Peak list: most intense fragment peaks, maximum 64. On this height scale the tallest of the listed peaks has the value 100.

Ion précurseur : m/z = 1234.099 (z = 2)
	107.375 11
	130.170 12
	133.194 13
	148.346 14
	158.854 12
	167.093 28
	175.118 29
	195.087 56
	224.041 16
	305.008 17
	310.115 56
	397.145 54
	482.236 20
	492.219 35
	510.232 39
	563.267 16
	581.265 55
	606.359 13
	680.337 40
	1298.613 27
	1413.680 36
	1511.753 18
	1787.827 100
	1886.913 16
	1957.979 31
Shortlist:
1. GHDSIAVFEVNQYSGELAFVER (prob. 0.90)
Modified residues: none
Molecular formula: C110H163N29O36
Calculated mass: 2466.1816 Da
Bonds covered: 9 of 21
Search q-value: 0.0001
Protein match: 6-phosphogluconolactonase (pgl, O34499)
Species: Bacillus subtilis
Measured neutral mass: 2466.183 Da
Residues the ladder does not order: G1-H2, F8-E9, V10-N11, Q12-E21
Ion assignments:
	107.375 11 <?>
	130.170 12 <?>
	133.194 13 <?>
	148.346 14 <?>
	158.854 12 <?>
	167.093 28 <a2>
	175.118 29 <y1>
	195.087 56 <b2>
	224.041 16 <?>
	305.008 17 <?>
	310.115 56 <b3>
	397.145 54 <b4>
	482.236 20 <a5>
	492.219 35 <b5-H2O>
	510.232 39 <b5>
	563.267 16 <b6-H2O>
	581.265 55 <b6>
	606.359 13 <?>
	680.337 40 <b7>
	1298.613 27 <y11>
	1413.680 36 <?>
	1511.753 18 <y13>
	1787.827 100 <y15>
	1886.913 16 <y16>
	1957.979 31 <y17>

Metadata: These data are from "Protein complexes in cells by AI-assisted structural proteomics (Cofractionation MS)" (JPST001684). The sample was sourced from Bacillus subtilis subsp. subtilis str. 168. Sample conditions: strain: 168. Cleaved with trypsin. MS/MS acquired on Q Exactive.